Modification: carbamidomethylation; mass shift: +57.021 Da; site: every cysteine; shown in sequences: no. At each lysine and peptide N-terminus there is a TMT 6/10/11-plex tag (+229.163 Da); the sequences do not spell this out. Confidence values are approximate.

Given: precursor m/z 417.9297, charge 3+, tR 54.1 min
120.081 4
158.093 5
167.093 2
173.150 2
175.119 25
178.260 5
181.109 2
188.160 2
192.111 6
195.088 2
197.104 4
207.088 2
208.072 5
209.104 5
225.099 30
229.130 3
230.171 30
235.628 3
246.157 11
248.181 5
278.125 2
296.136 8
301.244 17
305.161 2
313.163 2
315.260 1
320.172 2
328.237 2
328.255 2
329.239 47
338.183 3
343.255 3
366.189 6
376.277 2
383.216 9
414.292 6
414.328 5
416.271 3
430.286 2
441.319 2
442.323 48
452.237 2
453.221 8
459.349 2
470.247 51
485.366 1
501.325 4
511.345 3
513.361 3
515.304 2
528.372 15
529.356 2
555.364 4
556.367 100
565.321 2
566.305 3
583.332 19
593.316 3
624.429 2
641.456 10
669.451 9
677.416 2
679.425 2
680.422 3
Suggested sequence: VLNIISHAR
Certainty: 0.99
Calculated monoisotopic mass: 1250.7662 Da | Precursor error: +0.9 ppm | Intensity explained: 85% | Bonds covered: 8 of 8 | Neutral mass: 1250.767 Da
Explained peaks: 175.119 y1 +R, 246.157 y2 +A, 383.216 y3 +H, 192.111 y3 2+, 470.247 y4 +S, 235.628 y4 2+, 583.332 y5 +I, 329.239 b1 +V, 442.323 b2 +L, 556.367 b3 +N, 669.451 b4 +I, 158.093 y1-NH3, 229.130 y2-NH3, 366.189 y3-NH3, 452.237 y4-H2O, 453.221 y4-NH3, 565.321 y5-H2O, 566.305 y5-NH3, 301.244 a1, 414.328 a2, 528.372 a3, 641.456 a4, 181.109 int. HA-CO, 197.104 int. SH-CO, 207.088 int. SH-H2O, 209.104 int. HA, 225.099 int. SH, 278.125 int. SHA-H2O, 296.136 int. SHA, 320.172 int. ISH-H2O, 338.183 int. ISH, 230.171 cleaved tag

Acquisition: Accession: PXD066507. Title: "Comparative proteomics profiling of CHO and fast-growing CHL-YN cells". The sample was taken from Cricetulus griseus. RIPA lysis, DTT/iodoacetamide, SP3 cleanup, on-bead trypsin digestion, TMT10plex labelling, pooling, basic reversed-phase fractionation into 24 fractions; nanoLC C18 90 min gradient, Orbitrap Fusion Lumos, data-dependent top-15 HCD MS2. Sample conditions: tmt channels: CHO-K1-IgG cells, CHL-YN-IgG cells, lung tissue (triplicates); fraction: 24. The peptides come from proteins digested with trypsin. Spectra were acquired by HCD fragmentation; the instrument was Orbitrap Fusion Lumos.